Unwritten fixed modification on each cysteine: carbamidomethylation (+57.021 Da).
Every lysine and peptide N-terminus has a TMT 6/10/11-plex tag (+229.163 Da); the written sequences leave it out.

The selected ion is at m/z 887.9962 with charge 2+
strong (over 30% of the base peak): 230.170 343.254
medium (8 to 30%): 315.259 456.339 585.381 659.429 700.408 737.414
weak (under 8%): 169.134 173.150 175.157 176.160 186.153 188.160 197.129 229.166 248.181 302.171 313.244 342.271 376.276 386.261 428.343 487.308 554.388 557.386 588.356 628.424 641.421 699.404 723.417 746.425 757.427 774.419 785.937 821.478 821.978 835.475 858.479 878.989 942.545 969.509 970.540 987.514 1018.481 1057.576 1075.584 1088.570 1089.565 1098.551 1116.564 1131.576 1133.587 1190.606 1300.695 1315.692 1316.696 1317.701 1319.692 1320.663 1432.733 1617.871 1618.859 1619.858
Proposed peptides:
* IIEN[+0.9840]GETEKPVS [99%]
Formula: C72[13C]8H133N15[15N]2O27
Matched intensity: 76%
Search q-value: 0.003
Organism: Mus musculus
Precursor neutral mass: 1773.978 Da
Ions assigned: 302.171 = y3+, 659.429 = y4+, 1075.584 = y8+, 1190.606 = y9+, 1432.733 = y11+, 343.254 = b1+, 456.339 = b2+, 585.381 = b3+, 700.408 = b4+, 757.427 = b5+, 987.514 = b7+, 1116.564 = b8+, 737.414 = b9++, 785.937 = b10++, 835.475 = b11++, 641.421 = y4-H2O+, 1057.576 = y8-H2O+, 969.509 = b7-H2O+, 1098.551 = b8-H2O+, 315.259 = a1+, 428.343 = a2+, 557.386 = a3+, 1088.570 = a8+, 878.989 = p-H2O++, 169.134 = int PV-CO, 197.129 = int PV, 487.308 = int EK, 554.388 = int KPV, 588.356 = int TEK, 230.170 = whole tag, 1089.565 = a8+ isotope

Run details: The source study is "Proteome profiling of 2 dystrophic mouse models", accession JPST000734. The sample material stems from Mus musculus. Experimental condition: strain: C57BL/6 background; material: tibialis anterior muscle; health: mixed: healthy and Duchenne muscular dystrophy models; multiplexed genotypes: wild type, mdx, mdx52 (3 mice each); fraction: IEF fraction 17. Digestion: trypsin. The measurements used Q Exactive as the mass spectrometer and HCD for fragmentation.